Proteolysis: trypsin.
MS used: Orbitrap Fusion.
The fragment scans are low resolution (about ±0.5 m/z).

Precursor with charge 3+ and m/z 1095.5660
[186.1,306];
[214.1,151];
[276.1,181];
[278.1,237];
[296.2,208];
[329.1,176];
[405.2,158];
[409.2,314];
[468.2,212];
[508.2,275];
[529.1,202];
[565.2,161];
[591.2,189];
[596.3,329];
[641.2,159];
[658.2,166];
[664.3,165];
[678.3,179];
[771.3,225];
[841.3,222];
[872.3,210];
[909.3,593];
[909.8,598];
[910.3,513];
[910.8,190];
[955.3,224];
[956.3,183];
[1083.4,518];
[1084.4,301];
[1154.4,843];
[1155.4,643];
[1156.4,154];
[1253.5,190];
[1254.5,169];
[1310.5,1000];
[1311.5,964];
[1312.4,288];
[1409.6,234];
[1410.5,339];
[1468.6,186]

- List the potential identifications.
  NVDAEELTKPVAVTPPTLVGVAQNYSWETR 99%

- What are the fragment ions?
  186.1 → a2
214.1 → b2
276.1 → y2
296.2 → y4++
329.1 → b3
405.2 → y3
529.1 → b5
591.2 → y4
641.2 → b6-NH3
658.2 → b6
678.3 → y5
771.3 → b7
841.3 → y6
872.3 → b8
909.8 → y16++
955.3 → y7
1083.4 → y8
1084.4 → y8 13C
1154.4 → y9
1155.4 → y9 13C
1253.5 → y10
1254.5 → y10 13C
1310.5 → y11
1311.5 → y11 13C
1409.6 → y12

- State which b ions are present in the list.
  b2, b3, b5, b6, b7 and b8.

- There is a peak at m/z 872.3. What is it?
  At m/z 872.3 the ion is b8, which denotes the first 8 residues (NVDAEELT), charge 1+.

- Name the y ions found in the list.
  y2, y3, y4, y5, y6, y7, y8, y9, y10, y11, y12 and y16.